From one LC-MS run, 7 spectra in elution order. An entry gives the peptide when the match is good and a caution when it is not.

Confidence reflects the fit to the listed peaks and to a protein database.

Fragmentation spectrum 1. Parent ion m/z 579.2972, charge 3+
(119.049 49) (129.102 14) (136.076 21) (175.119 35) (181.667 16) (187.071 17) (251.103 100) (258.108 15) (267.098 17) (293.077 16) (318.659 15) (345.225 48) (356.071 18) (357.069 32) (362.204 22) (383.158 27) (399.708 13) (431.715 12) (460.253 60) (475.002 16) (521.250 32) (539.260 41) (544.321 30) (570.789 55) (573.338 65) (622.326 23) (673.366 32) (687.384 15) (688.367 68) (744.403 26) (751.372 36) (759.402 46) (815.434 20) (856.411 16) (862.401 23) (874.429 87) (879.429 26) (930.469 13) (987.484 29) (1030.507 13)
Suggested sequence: AHGTATPIGDAAEANAIR [0.99]
PTMs: none; Intensity explained: 24%; Measured neutral mass: 1734.870 Da; Specificity: one end was not made by the enzyme
Peak labels:
* 175.119 = y(1)
* 258.108 = internal DAA
* 318.659 = b(7) 2+
* 399.708 = y(8)-NH3 2+
* 521.250 = b(6)-H2O
* 539.260 = b(6)
* 544.321 = y(5)
* 673.366 = y(6)
* 744.403 = y(7)
* 815.434 = y(8)
* 930.469 = y(9)
* 987.484 = y(10)

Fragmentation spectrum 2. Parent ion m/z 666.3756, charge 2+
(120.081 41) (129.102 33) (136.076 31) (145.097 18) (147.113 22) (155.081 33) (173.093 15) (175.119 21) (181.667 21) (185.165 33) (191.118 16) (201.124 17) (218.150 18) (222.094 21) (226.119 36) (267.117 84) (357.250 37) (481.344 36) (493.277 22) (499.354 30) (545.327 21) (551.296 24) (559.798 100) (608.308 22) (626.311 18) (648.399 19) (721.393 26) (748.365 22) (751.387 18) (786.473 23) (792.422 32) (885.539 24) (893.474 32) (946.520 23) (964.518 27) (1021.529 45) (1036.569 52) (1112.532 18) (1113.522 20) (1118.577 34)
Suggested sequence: IVPGATALDFQAK selected as M+1 [0.99]
PTMs: none; Intensity explained: 46%; Measured neutral mass: 1330.737 Da (M+1 peak)
Peak labels:
* 120.081 = Imm-F
* 129.102 = y(1)-H2O
* 147.113 = y(1)
* 185.165 = a(2)
* 201.124 = y(2)-NH3
* 218.150 = y(2)
* 226.119 = internal PGA
* 493.277 = y(4)
* 559.798 = y(11) 2+
* 608.308 = y(5)
* 721.393 = y(6)
* 792.422 = y(7)
* 893.474 = y(8)
* 964.518 = y(9)
* 1021.529 = y(10)
* 1118.577 = y(11)

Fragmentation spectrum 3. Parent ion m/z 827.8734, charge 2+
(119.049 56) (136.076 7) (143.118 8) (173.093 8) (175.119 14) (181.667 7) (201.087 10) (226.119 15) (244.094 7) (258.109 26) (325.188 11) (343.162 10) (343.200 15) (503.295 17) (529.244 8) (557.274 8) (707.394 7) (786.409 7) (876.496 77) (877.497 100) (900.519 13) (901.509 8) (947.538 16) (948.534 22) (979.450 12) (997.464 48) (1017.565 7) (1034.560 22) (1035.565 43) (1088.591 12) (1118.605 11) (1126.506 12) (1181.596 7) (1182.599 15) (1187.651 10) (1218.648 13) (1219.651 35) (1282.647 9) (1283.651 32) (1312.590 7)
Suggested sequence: VDQWEPDEVYW[Trp->Kynurenin]GK [0.35]
Measured neutral mass: 1653.732 Da
Peak labels:
* 136.076 = Imm-Y
* 343.162 = b(3)
* 529.244 = b(4)
* 557.274 = y(4)
* 979.450 = y(8)-H2O
* 997.464 = y(8)
* 1126.506 = y(9)
* 1312.590 = y(10)

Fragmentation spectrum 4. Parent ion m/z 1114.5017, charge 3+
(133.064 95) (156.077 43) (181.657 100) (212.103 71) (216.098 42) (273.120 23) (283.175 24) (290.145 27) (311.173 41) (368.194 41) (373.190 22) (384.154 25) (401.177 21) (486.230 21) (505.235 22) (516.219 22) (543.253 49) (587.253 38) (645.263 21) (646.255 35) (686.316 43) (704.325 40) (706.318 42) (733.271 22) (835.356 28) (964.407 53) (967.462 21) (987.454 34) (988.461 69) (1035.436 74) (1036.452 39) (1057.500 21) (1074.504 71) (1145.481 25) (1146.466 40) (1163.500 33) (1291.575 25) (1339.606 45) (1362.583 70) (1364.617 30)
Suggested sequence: TNGQFDPTTM[Oxidation]GTVPNVGLMAQQAEEYGSHDK selected as M+2 [0.85]
PTMs: oxidation on M10; Intensity explained: 52%; Measured neutral mass: 3340.483 Da (M+2 peak)
Peak labels:
* 212.103 = internal PN
* 216.098 = b(2)
* 273.120 = b(3)
* 311.173 = internal VPN
* 368.194 = internal PNVG
* 373.190 = internal GLMA
* 384.154 = b(4)-NH3
* 401.177 = b(4)
* 486.230 = y(4)
* 543.253 = y(5)
* 645.263 = b(6)-H2O
* 646.255 = b(6)-NH3
* 706.318 = y(6)
* 835.356 = y(7)
* 964.407 = y(8)
* 987.454 = y(18) 2+
* 1035.436 = y(9)
* 1145.481 = y(10)-H2O
* 1146.466 = y(10)-NH3
* 1163.500 = y(10)
* 1291.575 = y(11)
* 1362.583 = y(12)

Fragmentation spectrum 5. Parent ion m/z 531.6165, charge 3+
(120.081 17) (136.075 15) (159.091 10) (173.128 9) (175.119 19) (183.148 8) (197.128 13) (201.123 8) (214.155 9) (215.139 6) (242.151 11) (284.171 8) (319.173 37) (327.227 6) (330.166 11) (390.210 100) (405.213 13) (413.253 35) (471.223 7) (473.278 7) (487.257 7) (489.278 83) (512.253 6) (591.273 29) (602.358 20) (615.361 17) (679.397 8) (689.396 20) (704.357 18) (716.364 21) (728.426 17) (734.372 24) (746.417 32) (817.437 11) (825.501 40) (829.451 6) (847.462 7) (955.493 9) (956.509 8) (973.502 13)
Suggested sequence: EIFSAVQIIADTER selected as M+1 [0.80]
Measured neutral mass: 1591.828 Da (M+1 peak)
Peak labels:
* 120.081 = Imm-F
* 175.119 = y(1)
* 215.139 = a(2)
* 390.210 = b(3)
* 405.213 = y(3)
* 591.273 = y(5)
* 704.357 = y(6)
* 817.437 = y(7)

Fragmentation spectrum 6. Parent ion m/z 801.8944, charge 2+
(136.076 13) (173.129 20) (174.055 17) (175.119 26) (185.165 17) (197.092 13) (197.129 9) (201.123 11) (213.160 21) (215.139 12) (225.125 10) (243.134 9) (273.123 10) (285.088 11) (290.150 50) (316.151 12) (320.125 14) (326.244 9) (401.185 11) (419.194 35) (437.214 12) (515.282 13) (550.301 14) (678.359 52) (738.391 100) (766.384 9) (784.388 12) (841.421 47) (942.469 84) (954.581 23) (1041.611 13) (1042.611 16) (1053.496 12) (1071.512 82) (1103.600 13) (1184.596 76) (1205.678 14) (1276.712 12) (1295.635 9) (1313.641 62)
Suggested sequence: VW[Trp->Kynurenin]ELETYGALFDR [0.90]
PTMs: oxidation to kynurenine on W2; Intensity explained: 64%; Measured neutral mass: 1601.774 Da
Peak labels:
* 136.076 = Imm-Y
* 175.119 = y(1)
* 215.139 = internal EL-CO
* 225.125 = internal EL-H2O
* 243.134 = internal EL
* 273.123 = y(2)-NH3
* 290.150 = b(2)
* 320.125 = internal W[Trp->Kynurenin]E
* 401.185 = b(3)-H2O
* 419.194 = b(3)
* 437.214 = y(3)
* 550.301 = y(4)
* 678.359 = y(6)
* 841.421 = y(7)
* 942.469 = y(8)
* 1053.496 = b(9)
* 1071.512 = y(9)
* 1184.596 = y(10)
* 1295.635 = b(11)-H2O
* 1313.641 = b(11)

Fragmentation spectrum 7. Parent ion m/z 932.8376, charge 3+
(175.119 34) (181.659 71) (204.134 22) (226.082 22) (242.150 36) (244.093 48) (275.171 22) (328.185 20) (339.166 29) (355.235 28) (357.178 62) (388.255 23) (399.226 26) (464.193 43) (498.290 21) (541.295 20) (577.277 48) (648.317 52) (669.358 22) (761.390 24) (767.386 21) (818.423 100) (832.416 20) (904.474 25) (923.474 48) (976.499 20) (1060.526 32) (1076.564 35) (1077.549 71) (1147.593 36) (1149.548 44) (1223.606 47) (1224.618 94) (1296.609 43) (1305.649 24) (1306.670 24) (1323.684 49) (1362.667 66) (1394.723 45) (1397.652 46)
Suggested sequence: VLDAVGNPQTVLLLGGTSEIGLAIC[Carbamidomethyl]ER selected as M+1 [0.99]
PTMs: carbamidomethylation on C25; Intensity explained: 46%; Measured neutral mass: 2795.491 Da (M+1 peak)
Peak labels:
* 175.119 = y(1)
* 242.150 = internal GLA
* 328.185 = b(3)
* 355.235 = internal IGLA
* 399.226 = b(4)
* 464.193 = y(3)
* 498.290 = b(5)
* 577.277 = y(4)
* 648.317 = y(5)
* 669.358 = b(7)
* 761.390 = y(6)
* 818.423 = y(7)
* 1060.526 = y(9)
* 1076.564 = b(11)-H2O
* 1077.549 = b(11)-NH3
* 1147.593 = y(10)
* 1305.649 = y(12)
* 1362.667 = y(13)

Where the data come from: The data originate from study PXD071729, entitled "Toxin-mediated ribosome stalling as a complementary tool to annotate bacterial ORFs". Biological source: Mycobacterium tuberculosis H37Rv. Protein digestion was performed with trypsin. Mass spectrometer: Orbitrap Eclipse.